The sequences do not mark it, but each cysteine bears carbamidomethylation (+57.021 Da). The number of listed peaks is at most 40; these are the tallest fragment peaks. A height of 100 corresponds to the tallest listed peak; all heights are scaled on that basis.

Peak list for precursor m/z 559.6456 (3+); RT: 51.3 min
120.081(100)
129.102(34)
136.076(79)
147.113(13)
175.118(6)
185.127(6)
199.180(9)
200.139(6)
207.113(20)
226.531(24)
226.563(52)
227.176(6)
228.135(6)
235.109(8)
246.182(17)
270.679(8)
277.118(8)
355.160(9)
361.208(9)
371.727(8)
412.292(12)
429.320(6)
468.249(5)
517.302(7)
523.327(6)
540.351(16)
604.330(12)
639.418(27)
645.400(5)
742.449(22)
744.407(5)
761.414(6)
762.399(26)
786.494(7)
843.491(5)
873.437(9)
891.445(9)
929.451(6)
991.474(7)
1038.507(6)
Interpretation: KAIVQVFEGTSGVDVK [99%]
PTMs: none
Molecular formula: C75H125N19O24
Theoretical neutral mass: 1675.9145 Da
Error: +0.3 ppm
Share of listed intensity explained: 54%
Order not fixed by the main ion series: K1-A2, I3-V4, G9-T10, G12-V13
Identified fragments: imm. F 120.081; y1-18 129.102; b6 639.418; y8 762.399; y2 246.182; b5 540.351; y1 147.113; b4 412.292; y6 604.330; y9 891.445; y9-18 873.437; y3 361.208; internal-FE 277.118; b5^2 270.679; y5 517.302; b7 786.494; internal-AI 185.127; b5-17 523.327; b2 200.139; internal-VQ 228.135; y10 1038.507

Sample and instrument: Species of origin: Fomitopsis pinicola. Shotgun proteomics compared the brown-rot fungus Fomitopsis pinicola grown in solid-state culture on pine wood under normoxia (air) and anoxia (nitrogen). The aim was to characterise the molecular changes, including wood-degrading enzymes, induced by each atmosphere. Protease used: trypsin. The mass spectrometer used for acquisition was Orbitrap Exploris 480.